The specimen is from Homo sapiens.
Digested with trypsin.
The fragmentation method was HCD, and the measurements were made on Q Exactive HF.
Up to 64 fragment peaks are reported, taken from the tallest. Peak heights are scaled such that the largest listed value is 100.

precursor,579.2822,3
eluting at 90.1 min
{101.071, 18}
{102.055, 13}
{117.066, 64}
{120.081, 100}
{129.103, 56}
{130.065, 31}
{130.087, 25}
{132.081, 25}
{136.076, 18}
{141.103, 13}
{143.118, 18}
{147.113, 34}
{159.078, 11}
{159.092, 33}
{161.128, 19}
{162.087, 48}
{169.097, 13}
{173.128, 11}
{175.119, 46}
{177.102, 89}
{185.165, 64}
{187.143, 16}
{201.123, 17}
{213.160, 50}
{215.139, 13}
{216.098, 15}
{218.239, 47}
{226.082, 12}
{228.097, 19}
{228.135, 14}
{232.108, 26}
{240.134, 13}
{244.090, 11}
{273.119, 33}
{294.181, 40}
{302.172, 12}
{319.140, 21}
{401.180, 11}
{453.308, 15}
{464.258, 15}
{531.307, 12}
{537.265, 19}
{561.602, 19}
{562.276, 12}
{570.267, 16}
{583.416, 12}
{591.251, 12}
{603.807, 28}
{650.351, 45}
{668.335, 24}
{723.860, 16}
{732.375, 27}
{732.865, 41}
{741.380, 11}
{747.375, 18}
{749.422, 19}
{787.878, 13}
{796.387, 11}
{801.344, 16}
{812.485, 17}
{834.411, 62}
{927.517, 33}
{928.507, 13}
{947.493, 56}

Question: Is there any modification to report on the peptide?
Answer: Yes. On the peptide: carbamidomethylation on the N-terminus.

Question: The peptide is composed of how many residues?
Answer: Number of residues: 13.

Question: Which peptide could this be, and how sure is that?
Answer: (+57.02)-SQQERDWVLNEFK 0.90

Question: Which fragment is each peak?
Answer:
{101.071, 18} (imm. Q)
{102.055, 13} (imm. E)
{117.066, 64} (a1)
{120.081, 100} (imm. F)
{129.103, 56} (y1-H2O)
{130.065, 31} (unassigned)
{130.087, 25} (y1-NH3)
{132.081, 25} (unassigned)
{136.076, 18} (unassigned)
{141.103, 13} (unassigned)
{143.118, 18} (unassigned)
{147.113, 34} (y1)
{159.078, 11} (unassigned)
{159.092, 33} (imm. W)
{161.128, 19} (unassigned)
{162.087, 48} (unassigned)
{169.097, 13} (unassigned)
{173.128, 11} (unassigned)
{175.119, 46} (unassigned)
{177.102, 89} (unassigned)
{185.165, 64} (unassigned)
{187.143, 16} (unassigned)
{201.123, 17} (unassigned)
{213.160, 50} (unassigned)
{215.139, 13} (unassigned)
{216.098, 15} (unassigned)
{218.239, 47} (unassigned)
{226.082, 12} (unassigned)
{228.097, 19} (unassigned)
{228.135, 14} (unassigned)
{232.108, 26} (unassigned)
{240.134, 13} (unassigned)
{244.090, 11} (unassigned)
{273.119, 33} (b2)
{294.181, 40} (y2)
{302.172, 12} (unassigned)
{319.140, 21} (unassigned)
{401.180, 11} (b3)
{453.308, 15} (unassigned)
{464.258, 15} (unassigned)
{531.307, 12} (unassigned)
{537.265, 19} (y4)
{561.602, 19} (unassigned)
{562.276, 12} (unassigned)
{570.267, 16} (unassigned)
{583.416, 12} (unassigned)
{591.251, 12} (unassigned)
{603.807, 28} (y9^2)
{650.351, 45} (y5)
{668.335, 24} (y10^2)
{723.860, 16} (y11-NH3^2)
{732.375, 27} (y11^2)
{732.865, 41} (unassigned)
{741.380, 11} (unassigned)
{747.375, 18} (unassigned)
{749.422, 19} (y6)
{787.878, 13} (y12-NH3^2)
{796.387, 11} (y12^2)
{801.344, 16} (b6)
{812.485, 17} (unassigned)
{834.411, 62} (unassigned)
{927.517, 33} (unassigned)
{928.507, 13} (unassigned)
{947.493, 56} (unassigned)